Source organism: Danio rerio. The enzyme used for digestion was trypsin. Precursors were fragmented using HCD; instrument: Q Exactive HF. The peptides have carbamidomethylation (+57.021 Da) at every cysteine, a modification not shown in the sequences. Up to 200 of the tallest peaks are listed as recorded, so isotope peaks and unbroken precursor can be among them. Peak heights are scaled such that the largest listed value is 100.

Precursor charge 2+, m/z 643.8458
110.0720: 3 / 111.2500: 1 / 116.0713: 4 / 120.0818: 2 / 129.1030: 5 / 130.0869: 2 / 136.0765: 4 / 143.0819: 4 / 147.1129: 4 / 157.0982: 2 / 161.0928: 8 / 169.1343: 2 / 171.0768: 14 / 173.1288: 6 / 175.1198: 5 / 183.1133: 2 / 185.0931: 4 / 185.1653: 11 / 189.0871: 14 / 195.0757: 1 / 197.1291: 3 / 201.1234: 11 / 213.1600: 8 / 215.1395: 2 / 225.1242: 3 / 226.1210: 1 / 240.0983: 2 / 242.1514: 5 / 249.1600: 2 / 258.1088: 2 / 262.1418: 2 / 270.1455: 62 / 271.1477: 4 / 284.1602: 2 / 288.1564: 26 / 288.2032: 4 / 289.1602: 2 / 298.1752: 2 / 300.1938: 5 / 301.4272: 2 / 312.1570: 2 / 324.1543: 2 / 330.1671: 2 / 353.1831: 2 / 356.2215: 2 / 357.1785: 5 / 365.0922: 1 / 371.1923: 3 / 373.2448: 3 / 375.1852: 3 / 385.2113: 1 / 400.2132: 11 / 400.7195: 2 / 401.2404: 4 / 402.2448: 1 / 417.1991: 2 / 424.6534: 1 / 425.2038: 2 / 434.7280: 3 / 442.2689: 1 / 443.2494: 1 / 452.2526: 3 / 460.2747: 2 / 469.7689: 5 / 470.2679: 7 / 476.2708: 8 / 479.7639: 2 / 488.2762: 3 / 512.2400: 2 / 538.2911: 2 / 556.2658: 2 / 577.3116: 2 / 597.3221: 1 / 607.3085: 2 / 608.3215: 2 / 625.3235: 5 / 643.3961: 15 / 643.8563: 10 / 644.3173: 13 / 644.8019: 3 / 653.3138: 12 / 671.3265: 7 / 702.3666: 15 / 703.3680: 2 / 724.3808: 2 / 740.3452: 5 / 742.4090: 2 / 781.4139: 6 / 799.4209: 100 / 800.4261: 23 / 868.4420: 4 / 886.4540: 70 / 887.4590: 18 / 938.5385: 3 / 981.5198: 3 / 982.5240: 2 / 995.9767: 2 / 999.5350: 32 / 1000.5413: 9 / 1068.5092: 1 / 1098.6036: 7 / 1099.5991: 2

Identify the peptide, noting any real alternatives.
STVLSPPETLDK (99%)

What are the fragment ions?
129.10 [y1-H2O+] | 130.09 [y1-NH3+] | 147.11 [y1+] | 157.10 [internal-SP-CO] | 161.09 [a2+] | 171.08 [b2-H2O+] | 173.13 [internal-TV-CO] | 183.11 [internal-TV-H2O] | 185.09 [internal-SP] | 185.17 [internal-VL-CO] | 189.09 [b2+] | 197.13 [internal-TL-H2O] | 201.12 [internal-TV] | 213.16 [internal-VL] | 215.14 [internal-TL] | 262.14 [y2+] | 270.15 [b3-H2O+] | 271.15 [b3-H2O+ isotope] | 288.16 [b3+] | 289.16 [b3+ isotope] | 298.18 [internal-LSP] | 300.19 [internal-VLS] | 312.16 [internal-TLD-H2O] | 324.15 [internal-PPE] | 330.17 [internal-TLD] | 373.24 [a4+] | 400.21 [y7++] | 401.24 [b4+] | 402.24 [b4+ isotope] | 425.20 [internal-PPET] | 434.73 [y8-H2O++] | 460.27 [a5+] | 476.27 [y4+] | 488.28 [b5+] | 538.29 [internal-PPETL] | 556.27 [internal-PETLD] | 653.31 [internal-PPETLD] | 702.37 [y6+] | 703.37 [y6+ isotope] | 781.41 [y7-H2O+] | 799.42 [y7+] | 800.43 [y7+ isotope] | 868.44 [y8-H2O+] | 886.45 [y8+] | 887.46 [y8+ isotope] | 981.52 [y9-H2O+] | 982.52 [y9-H2O+ isotope] | 999.54 [y9+] | 1000.54 [y9+ isotope] | 1098.60 [y10+] | 1099.60 [y10+ isotope]

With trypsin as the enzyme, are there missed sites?
The peptide contains none.